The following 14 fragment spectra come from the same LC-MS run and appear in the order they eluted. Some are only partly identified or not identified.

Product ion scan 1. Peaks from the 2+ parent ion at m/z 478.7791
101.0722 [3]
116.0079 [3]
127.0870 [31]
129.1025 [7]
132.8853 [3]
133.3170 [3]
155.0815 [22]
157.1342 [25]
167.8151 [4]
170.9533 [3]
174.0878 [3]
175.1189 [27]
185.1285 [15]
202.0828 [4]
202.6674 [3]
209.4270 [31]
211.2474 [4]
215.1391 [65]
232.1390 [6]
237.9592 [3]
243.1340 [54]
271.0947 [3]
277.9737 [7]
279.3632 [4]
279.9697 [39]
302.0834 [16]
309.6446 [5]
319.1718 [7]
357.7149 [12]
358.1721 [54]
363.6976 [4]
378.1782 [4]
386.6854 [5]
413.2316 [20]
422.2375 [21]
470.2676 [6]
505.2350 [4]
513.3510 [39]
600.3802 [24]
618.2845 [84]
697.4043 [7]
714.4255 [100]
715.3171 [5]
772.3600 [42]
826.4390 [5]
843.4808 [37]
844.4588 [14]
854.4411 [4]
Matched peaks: y1 +R 175.1189 | y4 +PIK 513.3510 | y5 +S 600.3802 | y6 +N 714.4255 | y6^2+ 357.7149 | y7^2+ +E 422.2375 | b2 +IE 243.1340 | y6-17 697.4043 | y7-17 826.4390 | y7-18^2+ 413.2316 | a2 215.1391 | precursor-17^2+ 470.2676 | internal NS-28 174.0878 | internal NS 202.0828
Peptide call: IENSPIKR
Reliability: 60%
Other possibilities: LENSPIKR - 30%
Mass alone cannot separate the I and L versions.

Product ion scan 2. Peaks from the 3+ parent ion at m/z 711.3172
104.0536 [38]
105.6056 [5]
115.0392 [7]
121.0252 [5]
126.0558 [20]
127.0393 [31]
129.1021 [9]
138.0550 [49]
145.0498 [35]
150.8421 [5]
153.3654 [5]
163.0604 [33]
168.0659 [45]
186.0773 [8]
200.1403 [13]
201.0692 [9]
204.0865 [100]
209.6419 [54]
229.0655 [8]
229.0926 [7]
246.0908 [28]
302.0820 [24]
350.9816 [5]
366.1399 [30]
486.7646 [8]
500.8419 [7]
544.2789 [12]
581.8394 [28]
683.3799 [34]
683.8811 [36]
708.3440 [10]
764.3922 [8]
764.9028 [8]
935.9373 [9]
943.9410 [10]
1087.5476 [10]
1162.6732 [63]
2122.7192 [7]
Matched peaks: y8^2+ 486.7646 | y9 +D 1087.5476 | y9^2+ 544.2789 | y12^2+ +DNV 708.3440 | y16^2+ 943.9410 | b2 +MN 246.0908 | y1-18 129.1021 | b2-17 229.0655 | immonium M 104.0536
Peptide call: MNNNNEDNVDLQNNKNNK
Reliability: 60%
Other possibilities: something else - 40%

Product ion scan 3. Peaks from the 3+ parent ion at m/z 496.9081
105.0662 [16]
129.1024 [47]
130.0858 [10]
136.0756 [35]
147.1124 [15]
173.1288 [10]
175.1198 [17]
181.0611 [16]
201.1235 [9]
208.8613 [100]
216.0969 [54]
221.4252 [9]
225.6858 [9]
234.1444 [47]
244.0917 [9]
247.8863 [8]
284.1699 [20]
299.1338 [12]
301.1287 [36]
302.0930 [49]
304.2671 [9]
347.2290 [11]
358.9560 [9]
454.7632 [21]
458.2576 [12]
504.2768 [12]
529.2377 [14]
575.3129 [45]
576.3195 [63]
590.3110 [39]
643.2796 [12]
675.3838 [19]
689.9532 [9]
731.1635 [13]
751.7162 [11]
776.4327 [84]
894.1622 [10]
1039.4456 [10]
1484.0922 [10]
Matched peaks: y1 +K 147.1124 | y2 +S 234.1444 | y3 +I 347.2290 | y5 +NE 590.3110 | b2 +YH 301.1287 | b4 +ID 529.2377 | b5 +N 643.2796 | y1-18 129.1024 | y1-17 130.0858 | y4-18 458.2576 | immonium Y 136.0756
Peptide call: YHIDNQQNEISK
Reliability: 99%
Other possibilities: none
PTMs: none; Formula: C63H97N19O23; Calculated mass: 1487.7005 Da; Explained intensity: 30%; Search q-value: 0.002; Source protein: Multidrug ABC transporter permease (BSQ49_08870, A0A3S6QQI9); Position in protein: 198-209

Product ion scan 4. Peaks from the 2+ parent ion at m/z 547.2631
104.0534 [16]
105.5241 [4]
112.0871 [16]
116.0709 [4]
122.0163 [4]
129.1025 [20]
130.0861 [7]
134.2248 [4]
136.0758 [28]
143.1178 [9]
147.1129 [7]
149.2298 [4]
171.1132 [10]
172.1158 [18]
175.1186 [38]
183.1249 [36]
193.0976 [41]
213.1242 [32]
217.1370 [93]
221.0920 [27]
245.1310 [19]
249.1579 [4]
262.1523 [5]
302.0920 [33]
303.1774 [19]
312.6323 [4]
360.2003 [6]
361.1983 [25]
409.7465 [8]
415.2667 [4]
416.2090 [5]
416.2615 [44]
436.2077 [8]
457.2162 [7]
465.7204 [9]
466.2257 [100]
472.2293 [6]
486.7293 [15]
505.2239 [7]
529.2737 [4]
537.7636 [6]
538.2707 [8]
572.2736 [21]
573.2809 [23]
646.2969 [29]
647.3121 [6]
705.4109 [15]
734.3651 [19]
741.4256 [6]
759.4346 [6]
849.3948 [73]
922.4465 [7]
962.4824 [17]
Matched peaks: y1 +K 147.1129 | y7 734.3651 | y8 +D 849.3948 | y9 +L 962.4824 | b2 +ML 245.1310 | y1-18 129.1025 | y1-17 130.0861 | a2 217.1370 | immonium M 104.0534
Peptide call: MLDSENSGIK
Reliability: 85%
Other possibilities: something else - 15%
PTMs: none; Formula: C44H76N12O18S; Calculated mass: 1092.5121 Da; Explained intensity: 27%; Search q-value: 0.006; Source protein: NlpC/P60 domain-containing protein (BSQ49_12220, A0A3Q8CF15); Position in protein: 304-313

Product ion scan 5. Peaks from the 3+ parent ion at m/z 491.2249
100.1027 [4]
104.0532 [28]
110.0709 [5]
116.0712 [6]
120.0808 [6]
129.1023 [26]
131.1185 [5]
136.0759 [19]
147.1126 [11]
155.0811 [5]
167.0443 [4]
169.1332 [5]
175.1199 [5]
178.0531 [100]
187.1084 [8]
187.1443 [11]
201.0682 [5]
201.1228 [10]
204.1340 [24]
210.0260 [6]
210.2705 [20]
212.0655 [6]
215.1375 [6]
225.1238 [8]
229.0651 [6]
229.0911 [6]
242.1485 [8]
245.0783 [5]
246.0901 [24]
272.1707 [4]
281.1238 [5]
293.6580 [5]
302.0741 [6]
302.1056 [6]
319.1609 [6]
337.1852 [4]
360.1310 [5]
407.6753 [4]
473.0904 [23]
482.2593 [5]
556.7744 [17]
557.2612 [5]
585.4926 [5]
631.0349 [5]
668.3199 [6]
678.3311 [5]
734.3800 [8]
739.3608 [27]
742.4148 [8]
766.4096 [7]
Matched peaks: none made
Peptide call: no confident match

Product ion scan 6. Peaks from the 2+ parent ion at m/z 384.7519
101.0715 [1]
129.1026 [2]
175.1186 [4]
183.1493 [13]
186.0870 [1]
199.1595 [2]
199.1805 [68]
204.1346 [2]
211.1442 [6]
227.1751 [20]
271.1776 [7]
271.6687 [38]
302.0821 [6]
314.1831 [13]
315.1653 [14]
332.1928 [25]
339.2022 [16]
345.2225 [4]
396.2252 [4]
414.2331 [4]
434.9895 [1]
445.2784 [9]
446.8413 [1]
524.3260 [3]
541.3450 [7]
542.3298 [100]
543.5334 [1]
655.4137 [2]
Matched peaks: y2 +GK 204.1346 | y3 +Q 332.1928 | y4 +I 445.2784 | y5 +P 542.3298 | y5^2+ 271.6687 | y6 +L 655.4137 | b2 +IL 227.1751 | y1-18 129.1026 | y3-18 314.1831 | y3-17 315.1653 | a2 199.1805 | internal LP-28 183.1493 | internal QG 186.0870 | internal LP 211.1442 | internal PIQ 339.2022 | internal PIQG 396.2252 | immonium Q 101.0715
Peptide call: ILPIQGK
Reliability: 95%
Other possibilities: none
PTMs: none; Formula: C36H65N9O9; Calculated mass: 767.4905 Da; Explained intensity: 89%; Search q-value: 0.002; Source protein: UPF0210 protein BSQ49_00315 (BSQ49_00315, A0A3Q8CKZ9); Position in protein: 397-403

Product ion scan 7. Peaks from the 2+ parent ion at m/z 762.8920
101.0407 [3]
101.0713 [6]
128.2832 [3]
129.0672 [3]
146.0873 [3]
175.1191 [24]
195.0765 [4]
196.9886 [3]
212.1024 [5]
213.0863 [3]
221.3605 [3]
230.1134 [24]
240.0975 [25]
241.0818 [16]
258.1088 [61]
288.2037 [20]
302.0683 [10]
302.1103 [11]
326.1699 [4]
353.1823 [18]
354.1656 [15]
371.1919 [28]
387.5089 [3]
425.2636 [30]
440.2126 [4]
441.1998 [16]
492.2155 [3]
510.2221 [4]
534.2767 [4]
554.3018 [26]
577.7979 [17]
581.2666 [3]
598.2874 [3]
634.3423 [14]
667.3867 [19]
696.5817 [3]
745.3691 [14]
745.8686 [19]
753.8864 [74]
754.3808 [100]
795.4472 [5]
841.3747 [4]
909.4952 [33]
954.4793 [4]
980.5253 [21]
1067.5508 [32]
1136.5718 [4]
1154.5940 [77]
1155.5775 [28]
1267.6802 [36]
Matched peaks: none made
Peptide call: no reliable match

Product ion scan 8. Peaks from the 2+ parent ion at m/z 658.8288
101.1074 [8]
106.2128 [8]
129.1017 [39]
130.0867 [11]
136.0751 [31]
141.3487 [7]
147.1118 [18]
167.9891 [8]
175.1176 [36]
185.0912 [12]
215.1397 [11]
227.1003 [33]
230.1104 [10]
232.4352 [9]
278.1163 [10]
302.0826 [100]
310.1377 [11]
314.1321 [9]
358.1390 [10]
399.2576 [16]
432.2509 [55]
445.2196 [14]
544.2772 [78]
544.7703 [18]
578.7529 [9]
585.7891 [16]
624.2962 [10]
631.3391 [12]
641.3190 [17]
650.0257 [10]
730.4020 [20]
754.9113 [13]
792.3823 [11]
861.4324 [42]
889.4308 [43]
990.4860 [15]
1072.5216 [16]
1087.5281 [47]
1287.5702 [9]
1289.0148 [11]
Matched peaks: y1 +K 147.1118 | y5 631.3391 | y6 +V 730.4020 | y7 +M 861.4324 | y8 +E 990.4860 | y9 +P 1087.5281 | y9^2+ 544.2772 | b3 +GAT 230.1104 | y1-18 129.1017 | y1-17 130.0867 | y10-18^2+ 585.7891 | internal PEM 358.1390 | immonium K 101.1074
Peptide call: GATPEMVQQLDK
Reliability: 90%
Other possibilities: none
PTMs: none; Formula: C55H93N15O20S; Calculated mass: 1315.6442 Da; Explained intensity: 38%; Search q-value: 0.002; Source protein: Glycerate 2-kinase (BSQ49_08895, A0A3S6QQH6); Position in protein: 213-224

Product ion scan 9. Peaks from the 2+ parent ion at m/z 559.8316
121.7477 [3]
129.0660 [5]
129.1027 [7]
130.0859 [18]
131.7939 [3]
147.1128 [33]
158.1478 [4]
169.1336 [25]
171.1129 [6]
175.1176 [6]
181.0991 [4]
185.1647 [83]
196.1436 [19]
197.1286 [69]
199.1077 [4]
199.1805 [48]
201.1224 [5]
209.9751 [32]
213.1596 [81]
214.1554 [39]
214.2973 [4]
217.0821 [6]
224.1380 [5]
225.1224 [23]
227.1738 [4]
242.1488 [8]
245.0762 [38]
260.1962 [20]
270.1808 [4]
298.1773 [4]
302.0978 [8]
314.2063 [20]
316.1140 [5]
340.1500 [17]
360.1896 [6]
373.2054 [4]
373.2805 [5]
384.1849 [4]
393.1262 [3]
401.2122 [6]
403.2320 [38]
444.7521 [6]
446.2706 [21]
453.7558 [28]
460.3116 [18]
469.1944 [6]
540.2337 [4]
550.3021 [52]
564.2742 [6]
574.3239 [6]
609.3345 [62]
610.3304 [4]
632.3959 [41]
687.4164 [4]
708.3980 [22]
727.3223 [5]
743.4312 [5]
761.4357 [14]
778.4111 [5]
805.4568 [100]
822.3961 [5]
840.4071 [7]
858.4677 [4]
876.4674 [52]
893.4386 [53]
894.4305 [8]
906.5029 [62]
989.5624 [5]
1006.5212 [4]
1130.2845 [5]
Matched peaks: y1 +R 175.1176 | y5 708.3980 | y6 +P 805.4568 | y6^2+ 403.2320 | y7 +T 906.5029 | y7^2+ 453.7558 | b2 +VI 213.1596 | b3 +T 314.2063 | b5^2+ +PK 270.1808 | y7-18^2+ 444.7521 | a2 185.1647
Peptide call: VITPKEYLR
Reliability: 45%
Other possibilities: something else - 55%
Probable co-eluting peptide: QLDEATSLIK, 2+, precursor 559.31. Ions: y1 147.1128 | b2 242.1488 | y2 260.1962 | y3 373.2805 | y4 460.3116 | y6 632.3959 | y7 761.4357 | y8 876.4674

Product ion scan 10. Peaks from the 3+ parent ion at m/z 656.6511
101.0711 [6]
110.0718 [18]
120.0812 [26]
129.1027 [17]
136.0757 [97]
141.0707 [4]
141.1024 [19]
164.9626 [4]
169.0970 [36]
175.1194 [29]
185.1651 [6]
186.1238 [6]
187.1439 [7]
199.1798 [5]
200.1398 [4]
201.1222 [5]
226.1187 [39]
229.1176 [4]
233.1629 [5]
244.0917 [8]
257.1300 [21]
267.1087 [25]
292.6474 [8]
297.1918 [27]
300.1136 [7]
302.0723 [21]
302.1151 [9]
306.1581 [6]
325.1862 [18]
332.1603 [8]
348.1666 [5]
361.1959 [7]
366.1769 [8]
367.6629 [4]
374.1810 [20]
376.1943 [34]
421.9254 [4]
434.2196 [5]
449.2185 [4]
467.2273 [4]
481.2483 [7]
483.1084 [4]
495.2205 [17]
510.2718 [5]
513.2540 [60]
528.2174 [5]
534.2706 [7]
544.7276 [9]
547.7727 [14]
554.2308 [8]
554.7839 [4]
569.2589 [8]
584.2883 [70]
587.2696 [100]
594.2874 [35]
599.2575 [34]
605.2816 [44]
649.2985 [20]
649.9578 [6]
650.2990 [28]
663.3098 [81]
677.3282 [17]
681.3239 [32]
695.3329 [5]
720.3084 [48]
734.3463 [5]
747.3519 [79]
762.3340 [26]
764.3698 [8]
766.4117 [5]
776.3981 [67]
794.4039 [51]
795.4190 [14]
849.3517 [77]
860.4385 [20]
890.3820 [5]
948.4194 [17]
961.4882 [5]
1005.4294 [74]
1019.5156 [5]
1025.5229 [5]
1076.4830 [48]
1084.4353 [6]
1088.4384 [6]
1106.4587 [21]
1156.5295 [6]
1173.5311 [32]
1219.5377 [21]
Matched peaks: none made
Peptide call: not identified

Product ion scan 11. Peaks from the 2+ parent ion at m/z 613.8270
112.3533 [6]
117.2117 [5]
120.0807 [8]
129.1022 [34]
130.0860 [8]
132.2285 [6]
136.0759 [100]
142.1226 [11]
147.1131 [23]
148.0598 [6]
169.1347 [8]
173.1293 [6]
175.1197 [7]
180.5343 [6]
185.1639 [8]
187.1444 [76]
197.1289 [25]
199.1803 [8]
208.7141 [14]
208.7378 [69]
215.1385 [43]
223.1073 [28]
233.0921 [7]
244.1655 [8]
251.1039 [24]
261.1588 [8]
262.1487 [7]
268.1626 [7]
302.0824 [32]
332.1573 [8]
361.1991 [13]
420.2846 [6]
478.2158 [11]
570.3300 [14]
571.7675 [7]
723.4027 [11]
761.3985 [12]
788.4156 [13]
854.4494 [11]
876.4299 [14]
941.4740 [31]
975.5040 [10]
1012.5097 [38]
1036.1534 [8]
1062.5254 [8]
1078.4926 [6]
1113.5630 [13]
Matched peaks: y1 +K 147.1131 | y6 723.4027 | y7 +M 854.4494 | y8 +S 941.4740 | y9 +A 1012.5097 | y10 +T 1113.5630 | b2 +IT 215.1385 | y1-18 129.1022 | y1-17 130.0860 | b2-18 197.1289 | b3-18 268.1626 | b10-18 1062.5254 | a2 187.1444 | internal SY-28 223.1073 | internal SY-18 233.0921 | internal SY 251.1039 | immonium Y 136.0759
Peptide call: ITASMINSYVK
Reliability: 98%
Other possibilities: none
PTMs: none; Formula: C54H91N13O17S; Calculated mass: 1225.6377 Da; Explained intensity: 59%; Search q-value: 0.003; Source protein: DUF1836 domain-containing protein (BSQ49_08530, A0A3Q8CA03); Position in protein: 49-59

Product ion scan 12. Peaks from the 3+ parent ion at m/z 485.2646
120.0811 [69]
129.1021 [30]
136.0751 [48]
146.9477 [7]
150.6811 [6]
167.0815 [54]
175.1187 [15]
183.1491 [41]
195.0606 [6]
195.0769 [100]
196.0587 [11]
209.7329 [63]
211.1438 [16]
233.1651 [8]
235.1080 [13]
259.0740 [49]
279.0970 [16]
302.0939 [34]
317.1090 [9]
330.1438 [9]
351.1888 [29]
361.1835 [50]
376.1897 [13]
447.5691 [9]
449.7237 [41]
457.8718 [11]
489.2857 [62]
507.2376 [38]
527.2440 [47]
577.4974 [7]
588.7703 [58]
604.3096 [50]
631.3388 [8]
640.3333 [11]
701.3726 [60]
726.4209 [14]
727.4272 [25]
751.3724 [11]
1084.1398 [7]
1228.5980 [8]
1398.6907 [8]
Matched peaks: y3 +WRK 489.2857 | y4 +D 604.3096 | y5 +P 701.3726 | y5^2+ 351.1888 | y11^3+ 447.5691 | b2 +IP 211.1438 | b6 640.3333 | y1-18 129.1021 | a2 183.1491 | internal SND 317.1090 | internal PLSND 527.2440
Peptide call: IPLSNDLPDWRK
Reliability: 90%
Other possibilities: none
PTMs: none; Formula: C66H104N18O19; Calculated mass: 1452.7725 Da; Explained intensity: 31%; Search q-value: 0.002; Source protein: ribonucleoside-diphosphate reductase (BSQ49_02840, A0A3Q8CSE3); Position in protein: 35-46

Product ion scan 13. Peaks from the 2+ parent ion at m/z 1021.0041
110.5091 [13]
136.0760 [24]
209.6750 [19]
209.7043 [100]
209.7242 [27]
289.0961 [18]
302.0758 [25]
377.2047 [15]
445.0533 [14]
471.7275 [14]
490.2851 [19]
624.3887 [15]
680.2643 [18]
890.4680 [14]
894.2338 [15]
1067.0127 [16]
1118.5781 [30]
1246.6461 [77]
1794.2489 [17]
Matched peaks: none made
Peptide call: no peptide assigned

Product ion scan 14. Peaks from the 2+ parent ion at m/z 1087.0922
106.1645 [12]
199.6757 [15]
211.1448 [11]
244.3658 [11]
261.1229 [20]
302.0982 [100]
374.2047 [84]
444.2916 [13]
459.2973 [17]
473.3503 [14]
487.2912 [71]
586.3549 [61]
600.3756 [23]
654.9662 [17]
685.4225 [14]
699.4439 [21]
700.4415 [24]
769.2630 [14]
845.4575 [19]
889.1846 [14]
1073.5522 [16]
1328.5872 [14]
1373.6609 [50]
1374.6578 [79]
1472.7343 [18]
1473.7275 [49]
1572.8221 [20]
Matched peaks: none made
Peptide call: none found
Seems to contain ions of: IPYILVVGDQEVASNEVAVR, 2+, precursor 1086.09. Ions: b2 211.1448 | b3 374.2047 | y4 444.2916 | b4 487.2912 | b5 600.3756 | b6 699.4439 | y10 1073.5522 | y13 1373.6609 | y14 1472.7343

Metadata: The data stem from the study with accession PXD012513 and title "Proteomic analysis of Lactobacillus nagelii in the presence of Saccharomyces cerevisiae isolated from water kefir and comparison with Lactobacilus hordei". Sample conditions: organism: Liquorilactobacillus hordei; strain: TMW 1.1822; material: whole culture cells; treatment: none (single culture); time: 10 hour; medium: water kefir medium. Proteins were proteolysed with trypsin. Mass spectrometer: Q Exactive HF. Fragmentation method: HCD.